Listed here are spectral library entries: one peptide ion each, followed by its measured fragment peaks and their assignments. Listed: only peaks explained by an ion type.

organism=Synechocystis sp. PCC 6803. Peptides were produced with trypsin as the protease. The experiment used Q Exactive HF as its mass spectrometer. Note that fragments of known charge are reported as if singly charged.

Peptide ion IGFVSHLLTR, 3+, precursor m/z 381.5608
110.07	7	Imm-H
120.08	36	Imm-F
143.12	9	a2
171.11	9	b2
175.12	21	y1
177.10	40	internal GF-CO
197.10	2	internal SH-CO
205.10	22	internal GF
225.10	7	internal SH
276.17	6	y2
304.17	9	internal GFV
320.20	10	y5++
338.18	4	internal SHL
389.25	24	y3
413.25	4	y7++
451.26	4	internal SHLL
502.33	42	y4
639.39	29	y5
709.40	3	y6-NH3
726.42	100	y6
825.49	21	y7
1029.58	15	y9
Confidence in the match: confident, 99%